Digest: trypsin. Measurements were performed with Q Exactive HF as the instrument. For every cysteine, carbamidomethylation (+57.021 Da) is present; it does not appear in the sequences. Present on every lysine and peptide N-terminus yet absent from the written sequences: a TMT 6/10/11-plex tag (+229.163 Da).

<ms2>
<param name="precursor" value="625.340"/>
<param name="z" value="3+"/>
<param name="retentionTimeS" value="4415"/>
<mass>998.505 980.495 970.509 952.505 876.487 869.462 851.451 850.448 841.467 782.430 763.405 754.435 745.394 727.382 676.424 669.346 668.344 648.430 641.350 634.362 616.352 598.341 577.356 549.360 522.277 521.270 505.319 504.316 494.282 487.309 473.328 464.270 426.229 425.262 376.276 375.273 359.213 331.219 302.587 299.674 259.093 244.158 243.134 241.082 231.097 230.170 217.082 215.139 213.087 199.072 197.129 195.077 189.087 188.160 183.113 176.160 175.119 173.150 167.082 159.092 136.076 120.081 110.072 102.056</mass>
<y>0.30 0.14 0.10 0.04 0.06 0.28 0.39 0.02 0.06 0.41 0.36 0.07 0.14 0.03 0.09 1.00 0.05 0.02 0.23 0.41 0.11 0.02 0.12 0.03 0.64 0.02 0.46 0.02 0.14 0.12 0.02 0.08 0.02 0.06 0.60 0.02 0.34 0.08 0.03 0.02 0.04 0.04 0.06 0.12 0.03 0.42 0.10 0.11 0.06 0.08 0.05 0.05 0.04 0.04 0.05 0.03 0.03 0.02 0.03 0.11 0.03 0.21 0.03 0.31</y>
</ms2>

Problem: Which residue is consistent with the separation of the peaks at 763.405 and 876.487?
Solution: Gap: 113.082 | Match: leucine or isoleucine (L/I) | Residue mass: 113.084

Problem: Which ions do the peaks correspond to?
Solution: y1 +K 376.276, y2 +E 505.319, y3 +E 634.362, y4 +E 763.405, y5 +I 876.487, b1 +E 359.213, b2 +Y 522.277, b3 +F 669.346, b4 +L 782.430, b5 +S 869.462, b6 +E 998.505, y2-H2O 487.309, y2-H2O(2+) 244.158, y3-H2O 616.352, y4-H2O 745.394, y9-NH3(2+) 668.344, b5-H2O 851.451, b6-H2O 980.495, a1 331.219, a2 494.282, a3 641.350, a4 754.435, a5 841.467, a6 970.509, internal SE-CO 189.087, internal SE-H2O 199.072, internal EI-CO 215.139, internal SE 217.082, internal EE-CO 231.097, internal EE-H2O 241.082, internal EI 243.134, internal EE 259.093, Imm-E 102.056, Imm-F 120.081, Imm-Y 136.076, tag ion 230.170

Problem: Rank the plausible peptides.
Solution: {"EYFLSEIEEEK": 0.90}

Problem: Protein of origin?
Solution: Kelch-like protein 41 (Klhl41, A2AUC9), residues 60 to 70.

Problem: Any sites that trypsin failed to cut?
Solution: Zero missed sites.

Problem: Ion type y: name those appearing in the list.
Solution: y1, y2, y3, y4 and y5.

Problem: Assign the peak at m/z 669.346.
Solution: The peak at m/z 669.346 is b3: the first 3 residues (EYF), charge 1+.